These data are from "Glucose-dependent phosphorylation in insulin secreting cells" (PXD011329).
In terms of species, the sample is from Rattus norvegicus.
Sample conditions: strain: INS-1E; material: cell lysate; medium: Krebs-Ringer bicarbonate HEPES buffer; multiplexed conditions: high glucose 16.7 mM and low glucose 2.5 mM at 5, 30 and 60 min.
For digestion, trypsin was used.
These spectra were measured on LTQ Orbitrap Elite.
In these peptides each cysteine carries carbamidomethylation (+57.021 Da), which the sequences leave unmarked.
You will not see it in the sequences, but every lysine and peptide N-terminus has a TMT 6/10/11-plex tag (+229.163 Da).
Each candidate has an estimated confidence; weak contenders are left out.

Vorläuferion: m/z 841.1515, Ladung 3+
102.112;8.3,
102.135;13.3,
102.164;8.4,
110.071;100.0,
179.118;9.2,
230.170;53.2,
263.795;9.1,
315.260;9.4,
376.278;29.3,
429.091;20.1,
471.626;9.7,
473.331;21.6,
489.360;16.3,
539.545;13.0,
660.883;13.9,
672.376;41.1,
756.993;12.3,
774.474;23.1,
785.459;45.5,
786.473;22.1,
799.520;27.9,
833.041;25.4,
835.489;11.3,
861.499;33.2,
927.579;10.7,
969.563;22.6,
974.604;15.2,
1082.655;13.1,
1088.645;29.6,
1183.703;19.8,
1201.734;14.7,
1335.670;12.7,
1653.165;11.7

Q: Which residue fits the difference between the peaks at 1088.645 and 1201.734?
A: Between the peaks lies a gap of 113.089, matching leucine or isoleucine (L/I), for which the residue mass is 113.084.

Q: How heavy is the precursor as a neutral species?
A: In daltons, 2520.433, from (m/z − 1.00728) × 3.

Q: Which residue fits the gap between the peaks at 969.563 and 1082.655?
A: The spacing comes out at 113.092. That corresponds to leucine or isoleucine (L/I), residue mass 113.084.

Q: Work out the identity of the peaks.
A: 110.071 is imm. H | 230.170 is whole tag | 785.459 is b5 | 672.376 is b4 | 861.499 is y6 | 1088.645 is y8 | 376.278 is y1 | 774.474 is y5 | 969.563 is b7 | 1183.703 is y9-18 | 489.360 is y2 | 974.604 is y7 | 1201.734 is y9 | 660.883 is b10^2+ | 1082.655 is b8 | 835.489 is prec-17^3+ | 315.260 is a1

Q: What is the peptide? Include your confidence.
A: LAEELPSLTHLNLSGNNLK - firm, 99%

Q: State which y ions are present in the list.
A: y1, y2, y5, y6, y7, y8 and y9.

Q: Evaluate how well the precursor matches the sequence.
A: theoretical_mz=841.1512; error=+0.4 ppm.